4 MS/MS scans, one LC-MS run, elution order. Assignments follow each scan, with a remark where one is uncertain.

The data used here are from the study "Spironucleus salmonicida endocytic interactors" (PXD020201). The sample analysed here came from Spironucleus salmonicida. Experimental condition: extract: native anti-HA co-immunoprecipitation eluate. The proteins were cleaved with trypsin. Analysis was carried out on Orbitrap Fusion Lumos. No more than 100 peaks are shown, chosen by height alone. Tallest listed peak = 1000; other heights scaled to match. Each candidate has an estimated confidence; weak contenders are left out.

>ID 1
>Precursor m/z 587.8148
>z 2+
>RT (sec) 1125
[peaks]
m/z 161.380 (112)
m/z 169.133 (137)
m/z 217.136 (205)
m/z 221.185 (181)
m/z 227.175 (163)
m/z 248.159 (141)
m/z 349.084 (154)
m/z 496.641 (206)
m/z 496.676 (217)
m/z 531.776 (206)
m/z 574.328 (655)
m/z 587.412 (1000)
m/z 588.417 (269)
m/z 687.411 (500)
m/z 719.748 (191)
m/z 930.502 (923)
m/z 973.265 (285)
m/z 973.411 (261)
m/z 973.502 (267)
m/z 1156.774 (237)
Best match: LMDQIEAAKR, probability 0.80; alternatively another sequence or form, probability 0.20
Neutral mass: 1173.615 Da
Peaks accounted for:
- 930.502: y8
- 574.328: y5
- 687.411: y6
- 217.136: a2

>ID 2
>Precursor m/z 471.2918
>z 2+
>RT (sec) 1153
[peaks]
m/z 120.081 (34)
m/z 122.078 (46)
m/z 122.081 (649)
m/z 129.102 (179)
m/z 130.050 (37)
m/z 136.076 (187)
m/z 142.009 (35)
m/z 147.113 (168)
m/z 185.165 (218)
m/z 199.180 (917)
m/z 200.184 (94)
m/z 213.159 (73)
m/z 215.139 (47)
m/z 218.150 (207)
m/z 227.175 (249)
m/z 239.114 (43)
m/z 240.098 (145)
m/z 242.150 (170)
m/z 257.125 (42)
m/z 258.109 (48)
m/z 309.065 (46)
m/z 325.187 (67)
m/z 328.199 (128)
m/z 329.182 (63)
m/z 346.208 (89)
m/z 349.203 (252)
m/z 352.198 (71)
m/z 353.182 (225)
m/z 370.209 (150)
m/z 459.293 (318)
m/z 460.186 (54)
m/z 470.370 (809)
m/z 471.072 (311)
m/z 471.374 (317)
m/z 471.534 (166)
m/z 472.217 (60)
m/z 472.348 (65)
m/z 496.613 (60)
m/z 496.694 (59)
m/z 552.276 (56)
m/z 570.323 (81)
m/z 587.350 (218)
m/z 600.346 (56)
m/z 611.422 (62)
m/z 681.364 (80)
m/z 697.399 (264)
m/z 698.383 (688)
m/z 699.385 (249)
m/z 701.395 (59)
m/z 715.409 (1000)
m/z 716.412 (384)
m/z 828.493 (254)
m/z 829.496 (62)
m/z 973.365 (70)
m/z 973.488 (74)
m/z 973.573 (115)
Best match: LIQQLQAK, probability 0.99
Modified residues: none; Formula: C42H76N12O12; Calculated mass: 940.5706 Da; Error: -1.6 ppm; Neutral mass: 940.569 Da; Residues the ladder does not order: none
Peaks accounted for:
- 715.409: y6
- 199.180: a2
- 698.383: y6-NH3
- 716.412: y6 iso1
- 459.293: y4
- 828.493: y7
- 227.175: b2
- 699.385: y6-NH3 iso1
- 587.350: y5
- 218.150: y2
- 129.102: y1-H2O
- 242.150: internal-IQ
- 147.113: y1
- 370.209: internal-IQQ
- 328.199: y3-H2O
- 200.184: a2 iso1
- 346.208: y3
- 570.323: y5-NH3
- 329.182: y3-NH3
- 829.496: y7 iso1
- 257.125: internal-QQ

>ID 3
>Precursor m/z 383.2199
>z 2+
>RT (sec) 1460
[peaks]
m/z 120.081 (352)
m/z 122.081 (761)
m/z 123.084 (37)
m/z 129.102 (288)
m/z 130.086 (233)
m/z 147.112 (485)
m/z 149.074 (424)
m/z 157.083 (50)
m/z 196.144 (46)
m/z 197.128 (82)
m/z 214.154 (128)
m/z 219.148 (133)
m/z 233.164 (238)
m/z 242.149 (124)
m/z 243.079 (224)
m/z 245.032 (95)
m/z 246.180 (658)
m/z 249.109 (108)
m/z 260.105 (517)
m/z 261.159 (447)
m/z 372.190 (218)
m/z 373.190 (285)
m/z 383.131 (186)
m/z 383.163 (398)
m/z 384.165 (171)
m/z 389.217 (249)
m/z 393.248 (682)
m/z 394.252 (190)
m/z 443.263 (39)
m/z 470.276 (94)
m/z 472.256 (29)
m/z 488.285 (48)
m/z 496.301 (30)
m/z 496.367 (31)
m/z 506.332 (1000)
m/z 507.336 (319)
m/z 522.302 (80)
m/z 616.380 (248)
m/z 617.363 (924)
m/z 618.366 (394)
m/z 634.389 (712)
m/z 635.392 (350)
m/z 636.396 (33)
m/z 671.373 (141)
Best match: none found
Neutral mass: 764.425 Da

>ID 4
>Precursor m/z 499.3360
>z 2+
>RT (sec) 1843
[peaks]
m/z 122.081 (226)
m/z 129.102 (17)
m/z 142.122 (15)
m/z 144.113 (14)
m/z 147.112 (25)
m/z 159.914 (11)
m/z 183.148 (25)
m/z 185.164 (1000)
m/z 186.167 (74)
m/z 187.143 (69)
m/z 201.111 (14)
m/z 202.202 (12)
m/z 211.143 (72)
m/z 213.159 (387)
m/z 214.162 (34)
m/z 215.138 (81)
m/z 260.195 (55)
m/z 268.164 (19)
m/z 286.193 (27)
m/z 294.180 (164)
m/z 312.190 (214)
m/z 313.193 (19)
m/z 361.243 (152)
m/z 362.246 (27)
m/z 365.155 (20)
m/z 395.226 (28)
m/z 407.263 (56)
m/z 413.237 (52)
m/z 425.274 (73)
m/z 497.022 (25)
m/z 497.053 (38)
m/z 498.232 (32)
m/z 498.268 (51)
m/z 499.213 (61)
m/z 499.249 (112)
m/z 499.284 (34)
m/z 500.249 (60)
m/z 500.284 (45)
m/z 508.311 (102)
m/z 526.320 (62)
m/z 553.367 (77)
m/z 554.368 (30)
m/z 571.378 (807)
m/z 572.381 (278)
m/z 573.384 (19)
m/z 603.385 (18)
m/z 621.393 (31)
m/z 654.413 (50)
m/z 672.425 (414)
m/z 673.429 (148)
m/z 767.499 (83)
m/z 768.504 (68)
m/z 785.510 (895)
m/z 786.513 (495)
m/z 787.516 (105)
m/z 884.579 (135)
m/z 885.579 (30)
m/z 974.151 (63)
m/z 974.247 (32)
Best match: LVITPLTLK, probability 0.99
Modified residues: none; Formula: C48H88N10O12; Calculated mass: 996.6583 Da; Error: -0.9 ppm; Neutral mass: 996.657 Da; Residues the ladder does not order: P5-L6
Peaks accounted for:
- 185.164: a2
- 785.510: y7
- 571.378: y5
- 786.513: y7 iso1
- 672.425: y6
- 213.159: b2
- 572.381: y5 iso1
- 312.190: internal-ITP
- 294.180: internal-ITP-H2O
- 361.243: y3
- 673.429: y6 iso1
- 884.579: y8
- 787.516: y7 iso2
- 767.499: y7-H2O
- 215.138: internal-IT
- 553.367: y5-H2O
- 186.167: a2 iso1
- 425.274: internal-ITPL
- 211.143: internal-PL
- 187.143: internal-IT-CO
- 768.504: y7-H2O iso1
- 260.195: y2
- 413.237: internal-TPLT
- 654.413: y6-H2O
- 214.162: b2 iso1
- 885.579: y8 iso1
- 554.368: y5-H2O iso1
- 362.246: y3 iso1
- 286.193: y5++
- 183.148: internal-PL-CO
- 147.112: y1
- 313.193: internal-ITP iso1
- 573.384: y5 iso2
- 129.102: y1-H2O